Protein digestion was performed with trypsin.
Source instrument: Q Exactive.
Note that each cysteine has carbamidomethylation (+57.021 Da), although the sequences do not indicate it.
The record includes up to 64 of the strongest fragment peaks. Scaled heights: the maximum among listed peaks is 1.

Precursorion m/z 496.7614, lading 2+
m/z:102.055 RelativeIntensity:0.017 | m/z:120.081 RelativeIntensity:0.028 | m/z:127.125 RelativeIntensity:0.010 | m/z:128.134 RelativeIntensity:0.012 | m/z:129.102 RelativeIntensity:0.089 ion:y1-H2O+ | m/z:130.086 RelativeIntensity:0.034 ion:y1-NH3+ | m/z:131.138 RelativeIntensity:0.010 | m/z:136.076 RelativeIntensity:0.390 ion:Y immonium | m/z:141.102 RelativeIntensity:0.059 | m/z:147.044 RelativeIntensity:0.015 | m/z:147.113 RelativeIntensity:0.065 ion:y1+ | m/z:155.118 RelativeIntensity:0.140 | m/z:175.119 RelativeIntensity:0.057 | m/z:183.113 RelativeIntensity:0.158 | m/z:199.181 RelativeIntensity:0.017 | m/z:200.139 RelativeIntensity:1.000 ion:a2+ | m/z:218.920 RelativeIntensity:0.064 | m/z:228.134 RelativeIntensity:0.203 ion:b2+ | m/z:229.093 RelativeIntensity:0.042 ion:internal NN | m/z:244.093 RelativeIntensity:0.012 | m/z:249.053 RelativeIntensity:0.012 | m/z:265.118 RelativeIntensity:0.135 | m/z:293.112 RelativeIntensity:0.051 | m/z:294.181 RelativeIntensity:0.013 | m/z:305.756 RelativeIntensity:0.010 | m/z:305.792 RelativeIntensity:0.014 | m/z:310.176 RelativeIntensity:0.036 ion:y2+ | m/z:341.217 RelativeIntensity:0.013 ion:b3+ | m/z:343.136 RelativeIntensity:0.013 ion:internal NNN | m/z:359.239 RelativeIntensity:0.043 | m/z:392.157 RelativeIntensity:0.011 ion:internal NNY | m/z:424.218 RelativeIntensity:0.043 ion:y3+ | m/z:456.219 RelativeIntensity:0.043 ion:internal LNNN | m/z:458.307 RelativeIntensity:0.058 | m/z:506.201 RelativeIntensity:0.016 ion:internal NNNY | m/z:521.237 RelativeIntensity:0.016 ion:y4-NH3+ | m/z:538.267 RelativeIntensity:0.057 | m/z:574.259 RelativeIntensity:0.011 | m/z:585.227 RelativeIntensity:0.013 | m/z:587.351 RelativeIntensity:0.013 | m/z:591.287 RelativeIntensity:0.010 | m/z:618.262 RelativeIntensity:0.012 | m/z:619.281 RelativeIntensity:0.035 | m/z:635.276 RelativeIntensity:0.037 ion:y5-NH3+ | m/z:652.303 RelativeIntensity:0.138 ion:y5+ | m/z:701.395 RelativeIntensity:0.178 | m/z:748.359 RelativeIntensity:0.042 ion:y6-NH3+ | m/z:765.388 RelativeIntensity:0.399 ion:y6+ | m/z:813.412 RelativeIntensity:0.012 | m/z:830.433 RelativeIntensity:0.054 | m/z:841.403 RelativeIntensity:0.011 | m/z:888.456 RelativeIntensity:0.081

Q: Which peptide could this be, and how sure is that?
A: NILNNNYK (prob. 0.99)

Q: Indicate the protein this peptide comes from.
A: Apolipoprotein L1 (APOL1, O14791), residues 383 to 390.

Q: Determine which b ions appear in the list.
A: b2 and b3.

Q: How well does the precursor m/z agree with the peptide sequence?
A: Theory gives m/z 496.7616; the error is then -0.4 ppm.

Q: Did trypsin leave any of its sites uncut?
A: Count: 0.